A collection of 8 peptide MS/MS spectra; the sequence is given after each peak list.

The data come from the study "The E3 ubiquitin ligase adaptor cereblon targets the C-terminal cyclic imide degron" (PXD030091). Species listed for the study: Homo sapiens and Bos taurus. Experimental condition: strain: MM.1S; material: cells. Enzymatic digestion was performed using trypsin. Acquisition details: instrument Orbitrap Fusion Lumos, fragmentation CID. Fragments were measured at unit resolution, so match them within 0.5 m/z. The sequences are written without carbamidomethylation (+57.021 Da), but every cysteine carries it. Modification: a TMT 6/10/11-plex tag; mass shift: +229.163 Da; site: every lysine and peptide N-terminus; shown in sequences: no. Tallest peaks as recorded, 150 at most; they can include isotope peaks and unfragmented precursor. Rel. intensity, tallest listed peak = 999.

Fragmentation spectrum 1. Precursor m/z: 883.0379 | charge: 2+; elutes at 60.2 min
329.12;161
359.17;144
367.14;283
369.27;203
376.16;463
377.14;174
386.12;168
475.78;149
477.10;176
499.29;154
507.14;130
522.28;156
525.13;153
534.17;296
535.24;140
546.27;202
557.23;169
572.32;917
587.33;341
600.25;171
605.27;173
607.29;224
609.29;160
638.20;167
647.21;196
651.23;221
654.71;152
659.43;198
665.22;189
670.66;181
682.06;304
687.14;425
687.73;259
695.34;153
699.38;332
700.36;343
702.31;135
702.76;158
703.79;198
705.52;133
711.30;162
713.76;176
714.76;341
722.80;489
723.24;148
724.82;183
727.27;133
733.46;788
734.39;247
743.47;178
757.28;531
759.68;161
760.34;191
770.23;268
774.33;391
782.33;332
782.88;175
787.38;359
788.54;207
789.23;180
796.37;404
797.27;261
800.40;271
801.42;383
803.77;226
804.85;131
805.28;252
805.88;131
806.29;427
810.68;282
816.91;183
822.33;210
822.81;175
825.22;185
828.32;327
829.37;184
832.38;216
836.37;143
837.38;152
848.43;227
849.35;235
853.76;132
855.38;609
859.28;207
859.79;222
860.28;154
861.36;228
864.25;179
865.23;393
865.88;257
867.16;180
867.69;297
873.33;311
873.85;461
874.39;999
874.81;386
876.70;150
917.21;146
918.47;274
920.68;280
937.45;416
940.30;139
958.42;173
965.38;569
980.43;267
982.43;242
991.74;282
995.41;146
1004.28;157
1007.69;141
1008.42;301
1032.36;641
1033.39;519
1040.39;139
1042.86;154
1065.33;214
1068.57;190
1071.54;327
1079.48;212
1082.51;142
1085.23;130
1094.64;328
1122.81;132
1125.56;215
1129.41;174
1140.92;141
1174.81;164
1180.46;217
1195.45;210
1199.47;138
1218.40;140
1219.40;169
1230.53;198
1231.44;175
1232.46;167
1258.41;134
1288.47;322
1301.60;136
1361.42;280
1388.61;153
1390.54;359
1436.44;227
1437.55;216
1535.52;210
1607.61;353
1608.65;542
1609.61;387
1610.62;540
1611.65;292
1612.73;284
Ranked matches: {"VLSGTIHAGQPVK": "high, 98%"}
Modified residues: only the fixed ones
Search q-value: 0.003
Measured neutral mass: 1764.061 Da
Peak labels:
- y1 +K, 376.16
- y3 +PV, 572.32
- y4 +Q, 700.36
- y5 +G, 757.28
- y6 +A, 828.32
- y7 +H, 965.38
- b1 +V, 329.12
- b5, 687.14
- b6 +I, 800.40
- b7 +H, 937.45
- b8 +A, 1008.42
- b6-18, 782.33
- p-18^2, 873.85
- y6 iso1, 829.37

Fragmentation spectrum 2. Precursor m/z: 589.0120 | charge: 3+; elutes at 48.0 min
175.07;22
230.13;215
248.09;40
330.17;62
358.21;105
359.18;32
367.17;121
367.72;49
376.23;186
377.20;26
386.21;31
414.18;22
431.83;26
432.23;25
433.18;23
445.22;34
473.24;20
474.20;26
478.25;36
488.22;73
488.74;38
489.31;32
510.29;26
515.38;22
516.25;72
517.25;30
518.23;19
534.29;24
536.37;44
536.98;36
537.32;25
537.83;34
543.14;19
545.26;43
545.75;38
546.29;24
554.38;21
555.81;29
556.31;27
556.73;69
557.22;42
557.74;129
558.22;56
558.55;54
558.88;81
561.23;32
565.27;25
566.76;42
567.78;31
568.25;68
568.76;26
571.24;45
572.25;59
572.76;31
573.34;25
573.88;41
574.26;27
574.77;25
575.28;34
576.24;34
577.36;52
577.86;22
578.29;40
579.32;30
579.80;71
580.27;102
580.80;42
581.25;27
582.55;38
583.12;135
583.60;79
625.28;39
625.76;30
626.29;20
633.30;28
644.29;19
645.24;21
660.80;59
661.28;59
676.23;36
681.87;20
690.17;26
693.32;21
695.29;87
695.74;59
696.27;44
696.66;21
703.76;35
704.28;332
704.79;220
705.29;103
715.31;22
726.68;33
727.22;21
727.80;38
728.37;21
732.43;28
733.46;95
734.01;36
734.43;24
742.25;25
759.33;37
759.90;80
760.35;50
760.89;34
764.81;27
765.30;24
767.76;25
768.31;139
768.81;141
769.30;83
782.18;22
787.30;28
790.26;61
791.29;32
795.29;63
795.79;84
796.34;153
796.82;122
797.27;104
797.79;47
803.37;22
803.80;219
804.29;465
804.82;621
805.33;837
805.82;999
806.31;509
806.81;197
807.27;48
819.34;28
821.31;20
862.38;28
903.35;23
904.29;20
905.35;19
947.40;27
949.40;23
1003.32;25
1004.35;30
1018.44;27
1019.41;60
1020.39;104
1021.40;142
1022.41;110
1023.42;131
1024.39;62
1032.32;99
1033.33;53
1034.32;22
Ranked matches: {"QSACNLEKK": "fairly high, 90%"}
Modified residues: only the fixed ones
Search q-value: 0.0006
Taxon: Homo sapiens
Measured neutral mass: 1764.014 Da
Peak labels:
- y1 +K, 376.23
- y2 +K, 733.46
- y2^2, 367.17
- y8^2, 704.28
- b1 +Q, 358.21
- b2 +S, 445.22
- b3 +A, 516.25
- b4 +C, 676.23
- b7 +NLE, 1032.32
- p-18^3, 583.12
- b1 iso1, 359.18
- y1 iso1, 377.20
- b3 iso1, 517.25
- b7 iso1, 1033.33

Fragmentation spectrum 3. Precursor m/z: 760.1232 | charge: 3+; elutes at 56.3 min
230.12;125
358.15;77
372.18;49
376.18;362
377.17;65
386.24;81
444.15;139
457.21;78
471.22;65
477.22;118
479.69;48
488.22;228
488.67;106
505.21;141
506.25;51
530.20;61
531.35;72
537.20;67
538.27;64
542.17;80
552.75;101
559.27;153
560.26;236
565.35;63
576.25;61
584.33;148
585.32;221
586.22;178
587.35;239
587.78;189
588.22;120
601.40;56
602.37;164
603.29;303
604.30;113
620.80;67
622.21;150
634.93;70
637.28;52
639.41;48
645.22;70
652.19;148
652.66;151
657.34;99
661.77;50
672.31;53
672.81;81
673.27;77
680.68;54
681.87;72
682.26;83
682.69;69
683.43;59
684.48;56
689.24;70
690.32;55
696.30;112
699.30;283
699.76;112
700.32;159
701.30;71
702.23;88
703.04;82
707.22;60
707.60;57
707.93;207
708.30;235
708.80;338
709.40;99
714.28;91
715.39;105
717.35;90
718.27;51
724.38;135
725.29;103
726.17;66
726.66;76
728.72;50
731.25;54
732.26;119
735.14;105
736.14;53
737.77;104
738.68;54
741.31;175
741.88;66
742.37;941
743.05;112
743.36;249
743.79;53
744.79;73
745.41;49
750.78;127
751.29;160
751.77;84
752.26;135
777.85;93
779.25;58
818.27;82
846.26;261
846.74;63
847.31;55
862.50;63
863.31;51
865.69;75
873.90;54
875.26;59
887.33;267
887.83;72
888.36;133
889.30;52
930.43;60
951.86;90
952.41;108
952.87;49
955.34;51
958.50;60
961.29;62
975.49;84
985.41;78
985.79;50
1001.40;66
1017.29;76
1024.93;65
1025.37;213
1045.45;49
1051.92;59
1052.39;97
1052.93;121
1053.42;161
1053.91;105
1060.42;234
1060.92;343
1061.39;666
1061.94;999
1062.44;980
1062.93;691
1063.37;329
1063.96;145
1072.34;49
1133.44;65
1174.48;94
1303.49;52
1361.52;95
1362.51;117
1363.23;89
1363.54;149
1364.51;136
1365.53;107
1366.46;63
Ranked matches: {"KHYASEEIKEK": "high, 99%"}
Modified residues: only the fixed ones
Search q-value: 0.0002
Measured neutral mass: 2277.348 Da
Peak labels:
- y1 +K, 376.18
- y2 +E, 505.21
- y3 +K, 862.50
- y4 +I, 975.49
- y5^2 +E, 552.75
- y9^2, 777.85
- y10^2 +H, 846.26
- b1 +K, 587.35
- b2 +H, 724.38
- b4 +YA, 958.50
- b5 +S, 1045.45
- b6 +E, 1174.48
- b6^2, 587.78
- b8^2 +EI, 708.80
- b10^2 +KE, 951.86
- y2-17 or y4^2, 488.22
- y8^2 or a2, 696.30
- b3 or b9^2, 887.33
- y1 iso1, 377.17
- y2 iso1, 506.25

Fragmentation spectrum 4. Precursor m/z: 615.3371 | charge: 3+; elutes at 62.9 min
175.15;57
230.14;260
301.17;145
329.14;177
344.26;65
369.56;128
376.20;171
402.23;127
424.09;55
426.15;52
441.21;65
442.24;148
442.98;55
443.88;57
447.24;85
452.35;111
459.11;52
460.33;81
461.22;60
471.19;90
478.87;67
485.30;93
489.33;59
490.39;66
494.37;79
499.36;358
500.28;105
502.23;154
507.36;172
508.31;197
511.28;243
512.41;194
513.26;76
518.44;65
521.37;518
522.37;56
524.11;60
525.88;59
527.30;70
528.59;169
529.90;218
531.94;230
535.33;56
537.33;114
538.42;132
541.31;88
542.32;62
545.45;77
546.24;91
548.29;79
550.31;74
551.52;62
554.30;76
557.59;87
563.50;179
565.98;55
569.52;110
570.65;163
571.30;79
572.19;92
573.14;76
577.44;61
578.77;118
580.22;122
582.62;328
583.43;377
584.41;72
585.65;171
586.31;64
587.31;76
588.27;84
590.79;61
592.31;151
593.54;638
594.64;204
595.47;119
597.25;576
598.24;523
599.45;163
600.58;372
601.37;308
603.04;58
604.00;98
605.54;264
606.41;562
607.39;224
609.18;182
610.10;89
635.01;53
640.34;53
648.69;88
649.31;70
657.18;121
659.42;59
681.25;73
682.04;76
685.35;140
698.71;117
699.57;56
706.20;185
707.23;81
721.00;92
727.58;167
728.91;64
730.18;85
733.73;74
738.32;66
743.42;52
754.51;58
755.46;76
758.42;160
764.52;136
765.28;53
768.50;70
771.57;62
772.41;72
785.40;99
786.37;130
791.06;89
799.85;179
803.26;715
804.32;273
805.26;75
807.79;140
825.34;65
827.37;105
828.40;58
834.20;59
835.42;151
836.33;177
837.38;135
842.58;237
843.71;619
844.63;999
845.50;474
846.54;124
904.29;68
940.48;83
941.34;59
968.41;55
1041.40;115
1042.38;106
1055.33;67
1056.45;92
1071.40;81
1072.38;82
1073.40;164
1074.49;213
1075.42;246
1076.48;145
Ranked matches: {"RPWLSATPSSGASAAR": "high, 99%"}
Modified residues: only the fixed ones
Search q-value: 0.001
Taxon: Homo sapiens
Measured neutral mass: 1842.989 Da
Peak labels:
- y1 +R, 175.15
- y8, 706.20
- y9 +P, 803.26
- y9^2, 402.23
- y12^2 +SAT, 531.94
- y13^2 +L, 588.27
- y15^2 +PW, 730.18
- b6, 940.48
- b7^2 +T, 521.37
- b10^2 +PSS, 657.18
- b11^2 +G, 685.35
- b14^2 +ASA, 799.85
- b15^2 +A, 835.42
- b12^2 or y15-18^2, 721.00
- b13^2 or b4-18, 764.52
- y8 iso1, 707.23
- y9 iso1, 804.32
- b6 iso1, 941.34

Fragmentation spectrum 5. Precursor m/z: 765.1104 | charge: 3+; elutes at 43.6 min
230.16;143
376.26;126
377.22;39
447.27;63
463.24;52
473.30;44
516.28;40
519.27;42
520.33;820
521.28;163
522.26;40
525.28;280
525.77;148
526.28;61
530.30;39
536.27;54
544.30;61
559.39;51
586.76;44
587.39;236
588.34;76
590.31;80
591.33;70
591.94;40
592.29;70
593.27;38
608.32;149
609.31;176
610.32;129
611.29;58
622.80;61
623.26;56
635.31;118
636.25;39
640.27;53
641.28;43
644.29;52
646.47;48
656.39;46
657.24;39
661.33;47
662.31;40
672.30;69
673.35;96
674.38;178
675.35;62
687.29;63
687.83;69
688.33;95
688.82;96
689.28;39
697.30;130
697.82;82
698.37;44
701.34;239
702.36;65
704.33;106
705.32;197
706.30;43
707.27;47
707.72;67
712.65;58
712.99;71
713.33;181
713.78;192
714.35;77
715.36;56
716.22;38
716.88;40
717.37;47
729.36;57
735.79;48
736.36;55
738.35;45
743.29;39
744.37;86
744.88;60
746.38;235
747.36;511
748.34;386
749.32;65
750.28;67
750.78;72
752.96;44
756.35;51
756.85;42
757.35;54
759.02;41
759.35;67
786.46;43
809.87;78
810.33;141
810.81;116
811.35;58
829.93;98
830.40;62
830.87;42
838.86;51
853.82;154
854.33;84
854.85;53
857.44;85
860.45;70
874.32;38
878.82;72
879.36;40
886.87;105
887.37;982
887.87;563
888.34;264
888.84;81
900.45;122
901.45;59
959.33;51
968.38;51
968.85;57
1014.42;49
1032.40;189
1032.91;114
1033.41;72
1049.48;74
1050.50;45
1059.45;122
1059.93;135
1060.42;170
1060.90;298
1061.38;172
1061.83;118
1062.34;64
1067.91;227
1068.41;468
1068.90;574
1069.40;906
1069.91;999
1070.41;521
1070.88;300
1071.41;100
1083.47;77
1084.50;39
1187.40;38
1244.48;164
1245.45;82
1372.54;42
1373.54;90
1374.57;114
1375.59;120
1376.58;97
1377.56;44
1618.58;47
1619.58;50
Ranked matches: {"KSPENTEGKDGSK": "high, 99%"}
Modified residues: only the fixed ones
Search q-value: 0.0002
Measured neutral mass: 2292.309 Da
Peak labels:
- y1 +K, 376.26
- y2 +S, 463.24
- y3 +G, 520.33
- y4 +D, 635.31
- y6 +GK, 1049.48
- y6^2, 525.28
- y7^2 +E, 590.31
- y9^2 +NT, 697.30
- y11^2 +PE, 810.33
- y12^2 +S, 853.82
- b1 +K, 587.39
- b2 +S, 674.38
- b4 +PE, 900.45
- b5 +N, 1014.42
- b7 +TE, 1244.48
- b9^2 +GK, 829.93
- b10^2 +D, 887.37
- b2-18, 656.39
- a1, 559.39
- a2, 646.47
- y1 iso1, 377.22
- y3 iso1, 521.28
- b1 iso1, 588.34
- y4 iso1, 636.25
- b2 iso1, 675.35
- b4 iso1, 901.45
- y6 iso1, 1050.50
- b7 iso1, 1245.45

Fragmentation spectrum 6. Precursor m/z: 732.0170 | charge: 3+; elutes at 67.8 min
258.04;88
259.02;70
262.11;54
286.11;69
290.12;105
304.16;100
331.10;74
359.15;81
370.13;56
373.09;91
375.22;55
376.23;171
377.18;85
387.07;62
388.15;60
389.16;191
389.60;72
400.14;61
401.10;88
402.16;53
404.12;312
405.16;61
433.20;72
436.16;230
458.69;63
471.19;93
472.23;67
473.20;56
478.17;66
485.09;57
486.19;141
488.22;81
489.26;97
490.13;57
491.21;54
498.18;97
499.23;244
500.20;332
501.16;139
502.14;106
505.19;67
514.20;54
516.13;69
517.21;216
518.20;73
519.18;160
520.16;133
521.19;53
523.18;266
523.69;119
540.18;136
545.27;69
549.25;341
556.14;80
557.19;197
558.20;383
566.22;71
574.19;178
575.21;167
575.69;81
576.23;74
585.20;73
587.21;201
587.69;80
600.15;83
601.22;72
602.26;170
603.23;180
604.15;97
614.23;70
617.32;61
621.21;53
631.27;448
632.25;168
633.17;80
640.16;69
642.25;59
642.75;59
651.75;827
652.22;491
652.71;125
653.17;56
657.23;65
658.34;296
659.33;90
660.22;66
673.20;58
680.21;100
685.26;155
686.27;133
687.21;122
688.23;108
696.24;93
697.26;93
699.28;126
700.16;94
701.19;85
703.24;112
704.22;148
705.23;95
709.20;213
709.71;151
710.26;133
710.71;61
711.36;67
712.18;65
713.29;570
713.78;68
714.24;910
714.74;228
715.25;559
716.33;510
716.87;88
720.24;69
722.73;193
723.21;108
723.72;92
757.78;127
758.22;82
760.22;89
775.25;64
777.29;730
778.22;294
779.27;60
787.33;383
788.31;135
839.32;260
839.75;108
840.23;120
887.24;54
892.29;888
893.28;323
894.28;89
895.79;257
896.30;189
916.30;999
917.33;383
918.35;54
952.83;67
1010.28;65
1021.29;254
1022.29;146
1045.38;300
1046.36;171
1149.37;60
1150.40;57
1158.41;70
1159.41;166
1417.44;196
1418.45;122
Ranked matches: {"VSEIEEEQEDPYLNDR": "high, 99%"}
Modified residues: only the fixed ones
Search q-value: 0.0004
Taxon: Bos taurus
Measured neutral mass: 2193.029 Da
Peak labels:
- y2 +DR, 290.12
- y3 +N, 404.12
- y4 +L, 517.21
- y5 +Y, 680.21
- y6 +P, 777.29
- y6^2, 389.16
- y7 +D, 892.29
- y8 +E, 1021.29
- y9 +Q, 1149.37
- y9^2, 575.69
- y11^2 +EE, 704.22
- b3 +VSE, 545.27
- b4 +I, 658.34
- b5 +E, 787.33
- b6 +E, 916.30
- b7 +E, 1045.38
- b8^2 +Q, 587.21
- b9^2 +E, 651.75
- b10^2 +D, 709.20
- b11^2 +P, 757.78
- b12^2 +Y, 839.32
- b13^2 +L, 895.79
- b14^2 +N, 952.83
- y3-17, 387.07
- b9-18^2, 642.75
- y3 iso1, 405.16
- y4 iso1, 518.20
- b4 iso1, 659.33
- y6 iso1, 778.22
- b5 iso1, 788.31
- y7 iso1, 893.28
- b6 iso1, 917.33
- y8 iso1, 1022.29
- b7 iso1, 1046.36

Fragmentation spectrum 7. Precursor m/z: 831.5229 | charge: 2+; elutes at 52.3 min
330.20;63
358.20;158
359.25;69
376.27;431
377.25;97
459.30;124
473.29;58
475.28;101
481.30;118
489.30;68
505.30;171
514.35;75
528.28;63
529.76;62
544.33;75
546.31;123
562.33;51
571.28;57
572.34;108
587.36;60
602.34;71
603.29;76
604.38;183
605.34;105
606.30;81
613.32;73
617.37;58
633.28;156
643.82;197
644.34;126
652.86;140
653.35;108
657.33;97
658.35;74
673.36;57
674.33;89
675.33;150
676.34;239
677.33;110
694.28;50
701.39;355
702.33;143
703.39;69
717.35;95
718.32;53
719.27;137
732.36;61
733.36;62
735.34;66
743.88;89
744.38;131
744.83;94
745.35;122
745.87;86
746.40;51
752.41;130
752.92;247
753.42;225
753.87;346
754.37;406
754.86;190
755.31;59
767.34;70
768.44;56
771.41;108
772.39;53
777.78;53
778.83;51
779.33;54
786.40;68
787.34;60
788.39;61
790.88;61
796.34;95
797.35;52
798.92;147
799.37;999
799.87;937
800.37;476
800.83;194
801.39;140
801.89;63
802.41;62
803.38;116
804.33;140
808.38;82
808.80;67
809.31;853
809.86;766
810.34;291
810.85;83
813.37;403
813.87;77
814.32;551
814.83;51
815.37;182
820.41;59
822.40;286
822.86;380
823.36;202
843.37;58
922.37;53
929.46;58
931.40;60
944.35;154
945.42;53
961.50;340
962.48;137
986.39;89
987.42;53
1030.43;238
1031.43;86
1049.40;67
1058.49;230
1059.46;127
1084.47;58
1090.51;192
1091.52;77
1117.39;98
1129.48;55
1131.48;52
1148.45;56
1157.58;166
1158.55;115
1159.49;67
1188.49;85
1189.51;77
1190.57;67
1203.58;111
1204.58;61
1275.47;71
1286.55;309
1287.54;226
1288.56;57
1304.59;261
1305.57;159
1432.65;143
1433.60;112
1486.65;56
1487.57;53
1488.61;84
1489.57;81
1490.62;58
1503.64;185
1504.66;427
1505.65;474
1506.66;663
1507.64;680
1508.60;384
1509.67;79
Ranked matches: {"QTLEKVEK": "high, 98%"}
Modified residues: only the fixed ones
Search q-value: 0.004
Measured neutral mass: 1661.031 Da
Peak labels:
- y1 +K, 376.27
- y2 +E, 505.30
- y3 +V, 604.38
- y4 +K, 961.50
- y4^2, 481.30
- y5 +E, 1090.51
- y6 +L, 1203.58
- y7 +T, 1304.59
- y7^2, 652.86
- b1 +Q, 358.20
- b2 +T, 459.30
- b3 +L, 572.34
- b4 +E, 701.39
- b5 +K, 1058.49
- b6 +V, 1157.58
- b7 +E, 1286.55
- a1, 330.20
- a3, 544.33
- p-18^2, 822.86
- y1 iso1, 377.25
- b4 iso1, 702.33
- y4 iso1, 962.48
- b5 iso1, 1059.46
- y5 iso1, 1091.52
- b6 iso1, 1158.55
- y6 iso1, 1204.58
- b7 iso1, 1287.54
- y7 iso1, 1305.57

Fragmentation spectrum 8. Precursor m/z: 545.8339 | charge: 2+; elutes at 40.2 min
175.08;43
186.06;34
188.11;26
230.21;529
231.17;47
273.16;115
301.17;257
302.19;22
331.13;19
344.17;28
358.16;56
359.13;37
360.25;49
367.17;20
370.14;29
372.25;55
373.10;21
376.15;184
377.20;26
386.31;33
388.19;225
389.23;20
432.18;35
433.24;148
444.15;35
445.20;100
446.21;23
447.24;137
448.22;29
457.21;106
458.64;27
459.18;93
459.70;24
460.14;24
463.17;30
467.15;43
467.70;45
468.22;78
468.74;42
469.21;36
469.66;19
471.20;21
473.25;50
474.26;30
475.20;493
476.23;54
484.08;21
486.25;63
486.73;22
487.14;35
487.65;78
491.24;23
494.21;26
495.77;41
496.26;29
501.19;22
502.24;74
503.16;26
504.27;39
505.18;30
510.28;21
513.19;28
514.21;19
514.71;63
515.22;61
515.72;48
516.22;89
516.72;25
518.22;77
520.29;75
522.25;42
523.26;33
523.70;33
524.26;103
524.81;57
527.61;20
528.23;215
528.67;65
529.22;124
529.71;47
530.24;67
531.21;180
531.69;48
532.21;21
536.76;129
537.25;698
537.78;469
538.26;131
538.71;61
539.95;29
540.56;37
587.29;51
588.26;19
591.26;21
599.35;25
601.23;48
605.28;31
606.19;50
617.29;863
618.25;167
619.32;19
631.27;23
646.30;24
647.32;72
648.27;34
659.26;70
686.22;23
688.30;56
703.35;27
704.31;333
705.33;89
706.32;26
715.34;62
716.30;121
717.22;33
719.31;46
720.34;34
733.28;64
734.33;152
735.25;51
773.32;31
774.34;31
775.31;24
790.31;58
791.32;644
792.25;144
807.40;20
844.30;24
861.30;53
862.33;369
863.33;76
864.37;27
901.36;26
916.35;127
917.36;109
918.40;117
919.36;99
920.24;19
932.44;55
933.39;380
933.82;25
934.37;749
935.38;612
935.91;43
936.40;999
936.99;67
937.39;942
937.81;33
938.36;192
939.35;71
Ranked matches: {"AGQSAAK": "fairly high, 90%"}
Modified residues: only the fixed ones
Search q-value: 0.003
Taxon: Bos taurus
Measured neutral mass: 1089.653 Da
Peak labels:
- y1 +K, 376.15
- y2 +A, 447.24
- y3 +A, 518.22
- y4 +S, 605.28
- b1 +A, 301.17
- b3 +GQ, 486.25
- y5-17, 716.30
- b3-18, 468.22
- a1, 273.16
- p-18^2, 537.25
- p-17^2, 537.78
- y1 iso1, 377.20
- y2 iso1, 448.22
- y5-17 iso1, 717.22